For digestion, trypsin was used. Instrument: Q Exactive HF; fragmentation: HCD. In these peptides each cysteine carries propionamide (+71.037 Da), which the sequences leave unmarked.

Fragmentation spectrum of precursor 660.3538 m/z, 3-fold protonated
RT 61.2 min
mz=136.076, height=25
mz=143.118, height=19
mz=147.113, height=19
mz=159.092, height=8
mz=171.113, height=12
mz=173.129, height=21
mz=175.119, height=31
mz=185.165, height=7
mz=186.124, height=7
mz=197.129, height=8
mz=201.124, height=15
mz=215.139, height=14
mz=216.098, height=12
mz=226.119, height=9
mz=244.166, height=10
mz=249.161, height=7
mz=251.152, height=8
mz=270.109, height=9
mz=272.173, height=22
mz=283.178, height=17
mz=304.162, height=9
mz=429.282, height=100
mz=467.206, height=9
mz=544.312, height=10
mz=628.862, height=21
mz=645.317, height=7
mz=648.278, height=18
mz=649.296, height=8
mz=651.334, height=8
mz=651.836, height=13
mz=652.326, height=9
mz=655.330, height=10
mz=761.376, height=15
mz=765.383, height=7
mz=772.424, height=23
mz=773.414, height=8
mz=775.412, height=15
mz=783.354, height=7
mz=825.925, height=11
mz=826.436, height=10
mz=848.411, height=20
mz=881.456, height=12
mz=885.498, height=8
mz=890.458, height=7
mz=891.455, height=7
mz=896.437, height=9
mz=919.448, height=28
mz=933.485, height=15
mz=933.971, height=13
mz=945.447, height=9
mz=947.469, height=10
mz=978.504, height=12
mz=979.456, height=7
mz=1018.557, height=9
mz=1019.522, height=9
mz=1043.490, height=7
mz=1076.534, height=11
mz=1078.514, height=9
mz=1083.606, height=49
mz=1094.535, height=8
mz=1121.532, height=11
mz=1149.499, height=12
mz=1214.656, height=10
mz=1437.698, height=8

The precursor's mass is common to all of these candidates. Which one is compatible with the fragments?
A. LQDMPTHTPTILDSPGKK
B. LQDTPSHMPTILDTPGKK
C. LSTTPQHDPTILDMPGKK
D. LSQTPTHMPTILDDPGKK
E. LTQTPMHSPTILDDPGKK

Candidate D. Matches (b and y ions) = 3 for A, 3 for B, 7 for C, 14 for D and 10 for E.

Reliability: 90%
Ion assignments: y1 (147.113); y4 (429.282); y5 (544.312); y7 (772.424); y8 (885.498); y10 (1083.606); y11 (1214.656); y14++ (775.412); y15++ (825.925); y17++ (933.485); b2 (201.124); b7 (765.383); b8 (896.437); b10 (1094.535); y16-NH3++ (881.456); b10-H2O (1076.534); b12-H2O++ (651.836); a2 (173.129); int(DPG) (270.109); int(PGK) (283.178); int(PTHM) (467.206); int(PTILDD) (655.330)